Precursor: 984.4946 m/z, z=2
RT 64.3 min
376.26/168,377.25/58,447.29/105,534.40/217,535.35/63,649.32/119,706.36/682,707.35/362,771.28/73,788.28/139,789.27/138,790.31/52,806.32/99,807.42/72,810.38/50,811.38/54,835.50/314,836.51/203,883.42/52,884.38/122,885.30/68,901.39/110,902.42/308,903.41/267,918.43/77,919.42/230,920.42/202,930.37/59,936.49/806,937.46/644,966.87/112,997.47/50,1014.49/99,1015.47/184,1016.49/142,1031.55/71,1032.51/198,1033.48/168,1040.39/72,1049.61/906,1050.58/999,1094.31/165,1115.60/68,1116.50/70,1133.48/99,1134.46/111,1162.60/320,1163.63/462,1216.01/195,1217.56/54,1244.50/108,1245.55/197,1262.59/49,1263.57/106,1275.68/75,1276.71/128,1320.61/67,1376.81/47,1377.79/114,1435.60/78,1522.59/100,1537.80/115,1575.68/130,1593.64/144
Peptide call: NSTEC[Carbamidomethyl]TLILTEGDSAK[TMT6plex]
Confidence: 99%
Alternatives: none in contention
PTMs: carbamidomethylation on C5 and a TMT 6/10/11-plex tag on K16
Theoretical neutral mass: 1966.9720 Da
Error: +1.3 ppm
Explained intensity: 57%
Bond coverage: 11 of 15
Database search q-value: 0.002
Protein match: DNA topoisomerase 2-alpha (TOP2A, P11388)
Location: 451-466
Neutral mass: 1966.975 Da
Residues whose order the peaks leave open: N1-C5
Marked peaks: 376.26: y1, 377.25: y1 iso1, 447.29: y2, 534.40: y3, 535.35: y3 iso1, 649.32: y4, 706.36: y5, 707.35: y5 iso1, 788.28: b7-H2O, 806.32: b7, 835.50: y6, 836.51: y6 iso1, 901.39: b8-H2O, 902.42: b8-NH3, 919.42: b8, 936.49: y7, 1014.49: b9-H2O, 1015.47: b9-NH3, 1016.49: b9-NH3 iso1, 1031.55: y8-H2O, 1032.51: b9, 1049.61: y8, 1115.60: b10-H2O, 1116.50: b10-NH3, 1133.48: b10, 1162.60: y9, 1244.50: b11-H2O, 1245.55: b11-NH3, 1262.59: b11, 1275.68: y10, 1376.81: y11, 1575.68: b15-NH3

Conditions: Taxonomy: Homo sapiens. The study develops small-molecule molecular glues that reprogram the CRL4-CRBN E3 ligase to degrade the Treg transcription factor Helios. Global proteomics in Jurkat cells treated with DMSO (triplicate) or 1 µM of compound ALV1 or ALV2 for 4 hours assesses degradation selectivity, with all conditions multiplexed in one TMT 11-plex pool analysed as 24 fractions. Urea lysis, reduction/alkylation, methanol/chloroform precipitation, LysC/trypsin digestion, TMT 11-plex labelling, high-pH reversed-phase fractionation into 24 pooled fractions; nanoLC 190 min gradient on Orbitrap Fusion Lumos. Experimental condition: run type: fraction series; strain: Jurkat; material: cells; health: T-cell acute lymphoblastic leukemia cell line; time: 4 hours; tmt channels: vehicle (DMSO) x3, ALV1 1 µM, ALV2 1 µM; fraction: 4. The protein sample was treated with trypsin for digestion. These are CID spectra acquired on Orbitrap Fusion Lumos. Fragment tolerance: 0.5 m/z.